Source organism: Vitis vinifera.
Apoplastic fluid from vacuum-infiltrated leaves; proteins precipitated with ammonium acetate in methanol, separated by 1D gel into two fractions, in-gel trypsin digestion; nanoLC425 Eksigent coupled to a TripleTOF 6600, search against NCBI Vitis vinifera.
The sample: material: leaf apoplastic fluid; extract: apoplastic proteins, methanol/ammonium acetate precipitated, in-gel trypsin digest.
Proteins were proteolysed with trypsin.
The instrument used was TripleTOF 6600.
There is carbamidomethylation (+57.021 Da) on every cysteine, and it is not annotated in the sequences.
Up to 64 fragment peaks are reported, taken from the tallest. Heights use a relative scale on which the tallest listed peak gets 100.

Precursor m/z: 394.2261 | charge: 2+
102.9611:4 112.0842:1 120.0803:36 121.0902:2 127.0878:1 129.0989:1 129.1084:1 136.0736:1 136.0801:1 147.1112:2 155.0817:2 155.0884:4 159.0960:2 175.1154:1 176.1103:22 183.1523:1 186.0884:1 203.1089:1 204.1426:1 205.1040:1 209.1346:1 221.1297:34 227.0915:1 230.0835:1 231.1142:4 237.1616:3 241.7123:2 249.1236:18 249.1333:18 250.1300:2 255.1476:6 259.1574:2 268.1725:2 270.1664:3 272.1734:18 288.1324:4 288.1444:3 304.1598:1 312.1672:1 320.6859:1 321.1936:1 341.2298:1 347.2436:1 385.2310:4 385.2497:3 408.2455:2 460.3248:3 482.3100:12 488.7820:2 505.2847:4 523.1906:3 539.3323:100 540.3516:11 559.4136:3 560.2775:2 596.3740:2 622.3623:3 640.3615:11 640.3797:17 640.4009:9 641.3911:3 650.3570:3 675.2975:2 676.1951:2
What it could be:
1. FTGPIPR | 99%
Formula: C37H58N10O9; Theoretical neutral mass: 786.4388 Da; Error: -1.5 ppm; Matched intensity: 65%; Cleavages seen: 6 of 6
Fragment matches: 112.0842 is immonium R-NH3 | 120.0803 is immonium F | 127.0878 is int. GP-CO | 155.0817 is int. GP | 175.1154 is y1 | 221.1297 is a2 | 231.1142 is b2-H2O | 249.1236 is b2 | 250.1300 is b2 iso1 | 255.1476 is y2-NH3 | 270.1664 is y5++ | 272.1734 is y2 | 288.1324 is b3-H2O | 320.6859 is y6++ | 385.2310 is precursor-H2O++ | 385.2497 is y3 | 482.3100 is y4 | 539.3323 is y5 | 622.3623 is y6-H2O | 640.3797 is y6 | 641.3911 is y6 iso1